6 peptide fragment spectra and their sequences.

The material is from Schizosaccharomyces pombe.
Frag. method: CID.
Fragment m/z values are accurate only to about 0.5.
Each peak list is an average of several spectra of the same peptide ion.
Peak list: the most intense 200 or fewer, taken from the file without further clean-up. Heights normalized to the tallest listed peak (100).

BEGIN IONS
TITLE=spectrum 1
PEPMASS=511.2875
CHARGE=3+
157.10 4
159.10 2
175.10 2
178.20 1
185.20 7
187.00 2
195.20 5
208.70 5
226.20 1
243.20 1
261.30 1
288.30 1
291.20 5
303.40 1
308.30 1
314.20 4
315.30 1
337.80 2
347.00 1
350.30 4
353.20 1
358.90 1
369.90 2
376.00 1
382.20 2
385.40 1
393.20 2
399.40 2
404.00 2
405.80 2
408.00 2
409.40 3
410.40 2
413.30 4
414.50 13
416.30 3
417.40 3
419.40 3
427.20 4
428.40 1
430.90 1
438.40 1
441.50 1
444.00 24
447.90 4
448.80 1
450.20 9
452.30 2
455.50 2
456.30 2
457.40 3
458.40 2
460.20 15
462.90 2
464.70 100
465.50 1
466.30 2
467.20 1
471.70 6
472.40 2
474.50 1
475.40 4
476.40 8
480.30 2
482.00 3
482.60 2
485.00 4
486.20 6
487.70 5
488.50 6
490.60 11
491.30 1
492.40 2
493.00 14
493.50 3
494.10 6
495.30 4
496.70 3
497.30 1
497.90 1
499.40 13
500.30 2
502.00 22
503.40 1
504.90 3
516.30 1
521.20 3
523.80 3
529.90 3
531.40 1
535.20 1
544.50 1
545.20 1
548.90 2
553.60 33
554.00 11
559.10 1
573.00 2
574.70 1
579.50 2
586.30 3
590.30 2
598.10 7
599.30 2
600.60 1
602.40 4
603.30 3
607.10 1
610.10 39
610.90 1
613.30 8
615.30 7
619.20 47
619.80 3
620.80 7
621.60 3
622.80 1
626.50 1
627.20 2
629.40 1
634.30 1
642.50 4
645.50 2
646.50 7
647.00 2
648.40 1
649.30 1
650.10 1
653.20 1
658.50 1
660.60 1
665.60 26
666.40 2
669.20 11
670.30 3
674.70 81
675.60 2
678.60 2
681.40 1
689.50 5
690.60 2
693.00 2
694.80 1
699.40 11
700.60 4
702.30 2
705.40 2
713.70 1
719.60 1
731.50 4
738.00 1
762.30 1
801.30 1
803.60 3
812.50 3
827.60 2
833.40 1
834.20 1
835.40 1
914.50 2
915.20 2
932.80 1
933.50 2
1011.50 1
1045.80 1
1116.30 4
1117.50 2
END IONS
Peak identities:
m/z 416.30: y3 +IKR
m/z 602.40: y5 +AD
m/z 699.40: y6 +P
m/z 350.30: y6++
m/z 827.60: y7 +K
m/z 414.50: y7++
m/z 553.60: y9++ +YD
m/z 610.10: y10++ +L
m/z 674.70: y11++ +E
m/z 450.20: y11+++
m/z 185.20: b2 +AL
m/z 314.20: b3 +E
m/z 427.20: b4 +L
m/z 665.60: y11-H2O++
m/z 444.00: y11-H2O+++
m/z 428.40: b4 isotope
m/z 700.60: y6 isotope
Peptide call: ALELYDKPADIKR [near certain]

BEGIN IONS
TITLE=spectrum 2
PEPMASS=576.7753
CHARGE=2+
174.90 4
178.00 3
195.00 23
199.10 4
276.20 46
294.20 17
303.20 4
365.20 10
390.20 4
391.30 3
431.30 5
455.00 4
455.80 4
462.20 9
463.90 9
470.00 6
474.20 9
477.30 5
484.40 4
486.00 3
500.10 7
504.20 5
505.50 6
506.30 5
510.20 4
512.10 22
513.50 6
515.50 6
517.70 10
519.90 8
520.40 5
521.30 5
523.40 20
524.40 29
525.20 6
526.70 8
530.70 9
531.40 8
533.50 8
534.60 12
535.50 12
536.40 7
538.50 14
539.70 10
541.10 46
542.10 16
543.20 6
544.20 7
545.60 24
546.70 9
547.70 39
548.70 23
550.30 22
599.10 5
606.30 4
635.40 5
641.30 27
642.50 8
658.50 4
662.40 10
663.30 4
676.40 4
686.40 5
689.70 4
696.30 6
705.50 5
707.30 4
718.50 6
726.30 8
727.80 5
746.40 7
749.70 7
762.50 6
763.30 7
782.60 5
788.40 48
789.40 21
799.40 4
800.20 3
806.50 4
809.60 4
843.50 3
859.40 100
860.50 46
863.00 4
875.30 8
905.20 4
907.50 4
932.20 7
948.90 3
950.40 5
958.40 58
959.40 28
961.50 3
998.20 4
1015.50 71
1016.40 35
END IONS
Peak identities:
m/z 641.30: y5
m/z 788.40: y6 +F
m/z 859.40: y7 +A
m/z 958.40: y8 +V
m/z 1015.50: y9 +G
m/z 195.00: b2 +HG
m/z 294.20: b3 +V
m/z 365.20: b4 +A
m/z 762.50: b7 +FSY
m/z 276.20: b3-H2O
m/z 950.40: a9
m/z 789.40: y6 isotope
m/z 860.50: y7 isotope
m/z 959.40: y8 isotope
m/z 1016.40: y9 isotope
Peptide call: HGVAFSYSER [near certain]

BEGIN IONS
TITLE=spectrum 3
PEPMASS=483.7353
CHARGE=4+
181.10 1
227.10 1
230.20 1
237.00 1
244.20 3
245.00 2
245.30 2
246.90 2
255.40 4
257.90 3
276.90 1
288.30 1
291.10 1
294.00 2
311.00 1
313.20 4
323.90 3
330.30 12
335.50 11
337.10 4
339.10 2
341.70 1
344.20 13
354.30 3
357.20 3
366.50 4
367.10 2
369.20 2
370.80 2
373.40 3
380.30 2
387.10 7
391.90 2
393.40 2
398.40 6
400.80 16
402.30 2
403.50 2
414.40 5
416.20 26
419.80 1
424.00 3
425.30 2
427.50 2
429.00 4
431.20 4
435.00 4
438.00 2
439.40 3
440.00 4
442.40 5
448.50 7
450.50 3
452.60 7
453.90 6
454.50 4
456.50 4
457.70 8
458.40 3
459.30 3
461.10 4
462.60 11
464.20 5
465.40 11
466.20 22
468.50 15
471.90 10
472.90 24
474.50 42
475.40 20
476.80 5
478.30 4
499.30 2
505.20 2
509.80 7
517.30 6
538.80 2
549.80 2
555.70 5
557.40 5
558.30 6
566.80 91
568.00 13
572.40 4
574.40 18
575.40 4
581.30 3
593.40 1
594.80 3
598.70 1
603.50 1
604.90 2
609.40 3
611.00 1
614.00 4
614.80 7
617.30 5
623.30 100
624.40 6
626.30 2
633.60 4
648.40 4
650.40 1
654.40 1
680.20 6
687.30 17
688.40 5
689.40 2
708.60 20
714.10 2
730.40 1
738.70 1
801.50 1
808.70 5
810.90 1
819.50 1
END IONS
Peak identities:
m/z 566.80: y10++
m/z 623.30: y11++ +I
m/z 416.20: y11+++
m/z 708.60: y13++ +GL
m/z 472.90: y13+++
m/z 244.20: b2 +DK
m/z 517.30: b5 +DSA
m/z 574.40: b6 +G
m/z 687.30: b7 +L
m/z 344.20: b7++
m/z 400.80: b8++ +I
m/z 575.40: b6 isotope
m/z 688.40: b7 isotope
Peptide call: DKDSAGLINDEEDKSPAK [near certain]

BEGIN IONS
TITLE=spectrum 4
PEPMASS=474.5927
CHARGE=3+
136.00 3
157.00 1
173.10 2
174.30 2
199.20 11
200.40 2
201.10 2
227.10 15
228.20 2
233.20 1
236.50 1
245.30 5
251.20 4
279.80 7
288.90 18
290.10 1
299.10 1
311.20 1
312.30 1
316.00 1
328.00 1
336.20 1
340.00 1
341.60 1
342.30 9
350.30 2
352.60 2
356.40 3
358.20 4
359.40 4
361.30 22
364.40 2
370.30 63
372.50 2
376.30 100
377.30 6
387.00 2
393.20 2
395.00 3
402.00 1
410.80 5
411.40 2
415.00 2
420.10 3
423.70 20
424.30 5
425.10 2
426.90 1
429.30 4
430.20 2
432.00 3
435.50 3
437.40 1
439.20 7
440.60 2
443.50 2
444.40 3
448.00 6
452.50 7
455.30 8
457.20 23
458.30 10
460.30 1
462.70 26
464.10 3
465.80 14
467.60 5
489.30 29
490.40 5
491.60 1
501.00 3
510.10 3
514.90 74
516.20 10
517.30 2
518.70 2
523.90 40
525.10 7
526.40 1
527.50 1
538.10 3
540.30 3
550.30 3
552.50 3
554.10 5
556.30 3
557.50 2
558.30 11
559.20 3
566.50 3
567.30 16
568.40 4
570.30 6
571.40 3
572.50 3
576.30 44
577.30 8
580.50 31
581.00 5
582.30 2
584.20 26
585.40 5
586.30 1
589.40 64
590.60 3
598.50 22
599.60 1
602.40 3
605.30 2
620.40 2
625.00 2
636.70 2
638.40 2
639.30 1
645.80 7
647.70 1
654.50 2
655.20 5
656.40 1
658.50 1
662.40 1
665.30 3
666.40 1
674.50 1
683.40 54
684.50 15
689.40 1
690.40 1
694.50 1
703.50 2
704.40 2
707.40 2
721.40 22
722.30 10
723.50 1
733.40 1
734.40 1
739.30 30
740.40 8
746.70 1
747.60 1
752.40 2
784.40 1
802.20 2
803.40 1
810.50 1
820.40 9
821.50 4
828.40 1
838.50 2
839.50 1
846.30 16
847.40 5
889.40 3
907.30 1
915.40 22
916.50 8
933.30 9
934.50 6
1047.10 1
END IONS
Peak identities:
m/z 376.30: y3 +SNR
m/z 489.30: y4 +L
m/z 576.30: y5 +S
m/z 739.30: y6 +Y
m/z 370.30: y6++
m/z 598.50: y10++
m/z 227.10: b2 +II
m/z 584.20: b5 +EDI
m/z 683.40: b6 +V
m/z 342.30: b6++
m/z 846.30: b7 +Y
m/z 423.70: b7++
m/z 933.30: b8 +S
m/z 523.90: b9++ +L
m/z 567.30: b10++ +S
m/z 361.30: y6-H2O++
m/z 820.40: y7-H2O
m/z 589.40: y10-H2O++
m/z 915.40: b8-H2O
m/z 514.90: b9-H2O++
m/z 199.20: a2
m/z 288.90: y2 or y5++
m/z 558.30: y5-H2O or b10-H2O++
m/z 136.00: immonium Y
m/z 377.30: y3 isotope
m/z 490.40: y4 isotope
m/z 577.30: y5 isotope
m/z 684.50: b6 isotope
m/z 740.40: y6 isotope
m/z 821.50: y7-H2O isotope
m/z 847.40: b7 isotope
m/z 916.50: b8-H2O isotope
Peptide call: IIEDIVYSLSNR [near certain]

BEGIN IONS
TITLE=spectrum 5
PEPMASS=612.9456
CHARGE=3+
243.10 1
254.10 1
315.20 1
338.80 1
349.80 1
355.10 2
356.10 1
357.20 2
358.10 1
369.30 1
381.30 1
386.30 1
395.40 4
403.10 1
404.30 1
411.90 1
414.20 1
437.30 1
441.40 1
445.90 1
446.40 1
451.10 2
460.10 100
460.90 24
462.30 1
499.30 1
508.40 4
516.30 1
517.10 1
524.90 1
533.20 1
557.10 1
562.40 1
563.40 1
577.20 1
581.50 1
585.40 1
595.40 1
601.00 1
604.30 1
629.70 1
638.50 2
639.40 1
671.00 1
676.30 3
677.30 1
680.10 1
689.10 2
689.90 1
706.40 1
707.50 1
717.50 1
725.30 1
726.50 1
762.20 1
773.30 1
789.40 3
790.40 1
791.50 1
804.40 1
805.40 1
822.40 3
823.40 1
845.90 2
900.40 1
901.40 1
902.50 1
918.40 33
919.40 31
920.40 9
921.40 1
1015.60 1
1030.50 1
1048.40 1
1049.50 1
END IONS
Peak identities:
m/z 676.30: b5
m/z 789.40: b6 +L
m/z 395.40: b6++
m/z 918.40: b7 +E
m/z 460.10: y6++ or b7++
m/z 677.30: b5 isotope
m/z 790.40: b6 isotope
Peptide call: EYQRVLEC[+57.0215]EYEYR [very likely]

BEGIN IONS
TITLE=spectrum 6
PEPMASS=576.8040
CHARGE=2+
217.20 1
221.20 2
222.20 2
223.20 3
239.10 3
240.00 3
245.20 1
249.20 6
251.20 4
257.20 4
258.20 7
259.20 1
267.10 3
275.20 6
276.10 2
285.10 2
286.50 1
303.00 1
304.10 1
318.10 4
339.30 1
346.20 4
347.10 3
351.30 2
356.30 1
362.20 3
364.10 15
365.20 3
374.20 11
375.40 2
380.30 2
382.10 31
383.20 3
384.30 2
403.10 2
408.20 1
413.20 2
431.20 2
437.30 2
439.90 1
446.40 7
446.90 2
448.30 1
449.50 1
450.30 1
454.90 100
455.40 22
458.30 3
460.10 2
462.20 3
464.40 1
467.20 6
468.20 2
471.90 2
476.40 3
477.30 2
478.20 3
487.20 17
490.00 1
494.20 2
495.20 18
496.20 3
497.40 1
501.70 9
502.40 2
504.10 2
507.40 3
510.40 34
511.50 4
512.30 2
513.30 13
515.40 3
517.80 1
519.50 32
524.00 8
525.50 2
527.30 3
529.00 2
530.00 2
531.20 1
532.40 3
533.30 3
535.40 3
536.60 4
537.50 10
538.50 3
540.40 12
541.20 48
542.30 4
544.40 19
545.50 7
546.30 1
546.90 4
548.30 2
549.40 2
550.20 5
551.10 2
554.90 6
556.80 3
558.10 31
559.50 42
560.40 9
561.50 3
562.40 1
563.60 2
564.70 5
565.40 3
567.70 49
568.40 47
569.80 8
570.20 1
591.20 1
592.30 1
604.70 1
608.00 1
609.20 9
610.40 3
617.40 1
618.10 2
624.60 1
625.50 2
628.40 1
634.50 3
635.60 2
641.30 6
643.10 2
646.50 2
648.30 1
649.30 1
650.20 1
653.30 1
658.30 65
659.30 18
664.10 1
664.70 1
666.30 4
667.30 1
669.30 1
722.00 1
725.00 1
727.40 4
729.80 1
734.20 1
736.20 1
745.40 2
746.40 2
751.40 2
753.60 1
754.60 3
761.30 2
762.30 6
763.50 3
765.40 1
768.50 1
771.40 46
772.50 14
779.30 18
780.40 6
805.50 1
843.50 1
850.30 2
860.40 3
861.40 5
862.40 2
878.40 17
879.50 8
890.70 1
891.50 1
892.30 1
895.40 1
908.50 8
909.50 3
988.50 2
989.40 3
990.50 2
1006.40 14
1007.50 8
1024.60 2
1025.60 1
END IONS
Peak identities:
m/z 275.20: y2 +QK
m/z 374.20: y3 +V
m/z 487.20: y4 +L
m/z 544.40: y5 +G
m/z 658.30: y6 +N
m/z 771.40: y7 +I
m/z 908.50: y8 +H
m/z 454.90: y8++
m/z 519.50: y9++ +E
m/z 382.10: b3 +DEH
m/z 495.20: b4 +I
m/z 609.20: b5 +N
m/z 666.30: b6 +G
m/z 779.30: b7 +L
m/z 878.40: b8 +V
m/z 1006.40: b9 +Q
m/z 527.30: y5-NH3
m/z 641.30: y6-NH3
m/z 364.10: b3-H2O
m/z 761.30: b7-H2O
m/z 762.30: b7-NH3
m/z 860.40: b8-H2O
m/z 861.40: b8-NH3
m/z 989.40: b9-NH3
m/z 467.20: a4
m/z 567.70: precursor-H2O++
m/z 365.20: b3-H2O isotope
m/z 375.40: y3 isotope
m/z 383.20: b3 isotope
m/z 496.20: b4 isotope
m/z 545.50: y5 isotope
m/z 659.30: y6 isotope
m/z 667.30: b6 isotope
m/z 772.50: y7 isotope
m/z 780.40: b7 isotope
m/z 862.40: b8-NH3 isotope
m/z 879.50: b8 isotope
m/z 909.50: y8 isotope
m/z 990.50: b9-NH3 isotope
m/z 1007.50: b9 isotope
Peptide call: DEHINGLVQK [near certain]